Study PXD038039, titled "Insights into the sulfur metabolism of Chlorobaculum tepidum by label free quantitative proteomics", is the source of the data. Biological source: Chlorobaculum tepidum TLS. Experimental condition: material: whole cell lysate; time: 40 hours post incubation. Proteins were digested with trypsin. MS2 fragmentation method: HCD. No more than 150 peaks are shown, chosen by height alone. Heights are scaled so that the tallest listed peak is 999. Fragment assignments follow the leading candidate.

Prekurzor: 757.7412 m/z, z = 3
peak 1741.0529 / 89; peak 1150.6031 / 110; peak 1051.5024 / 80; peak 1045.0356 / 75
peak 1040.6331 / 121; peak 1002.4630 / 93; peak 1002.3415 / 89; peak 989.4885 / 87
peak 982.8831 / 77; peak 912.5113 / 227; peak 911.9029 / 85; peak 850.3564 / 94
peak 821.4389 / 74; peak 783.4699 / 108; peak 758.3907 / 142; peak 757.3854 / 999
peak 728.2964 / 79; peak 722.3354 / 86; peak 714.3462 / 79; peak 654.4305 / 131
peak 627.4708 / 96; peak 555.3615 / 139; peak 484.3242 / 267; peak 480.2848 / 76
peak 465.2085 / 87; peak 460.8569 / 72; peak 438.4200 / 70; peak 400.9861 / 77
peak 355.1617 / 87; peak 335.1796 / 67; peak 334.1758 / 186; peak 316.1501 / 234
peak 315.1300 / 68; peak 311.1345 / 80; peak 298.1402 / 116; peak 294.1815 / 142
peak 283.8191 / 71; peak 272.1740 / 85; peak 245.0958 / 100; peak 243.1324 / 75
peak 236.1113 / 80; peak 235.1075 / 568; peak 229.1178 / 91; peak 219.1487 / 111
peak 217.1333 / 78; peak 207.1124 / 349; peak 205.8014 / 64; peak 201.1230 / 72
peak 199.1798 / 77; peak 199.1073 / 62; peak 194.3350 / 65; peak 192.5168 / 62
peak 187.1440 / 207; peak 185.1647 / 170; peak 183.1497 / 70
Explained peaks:
y4	484.3242
y5	555.3615
y6	654.4305
y7	783.4699
y8	912.5113
b10	989.4885
a2	219.1487
Call: VFASAPM(+15.99)PTAIASVEEVAPIVR (0.90)
PTMs: oxidation on M7 | Molecular formula: C102H167N25O31S | Theoretical neutral mass: 2270.1981 Da | Mass error: +1.6 ppm | Backbone bonds with an ion: 6 of 21 | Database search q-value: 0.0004 | Protein's organism: Chlorobaculum tepidum | Stretches of unproven order: V1-A10, I11-V14, P19-R22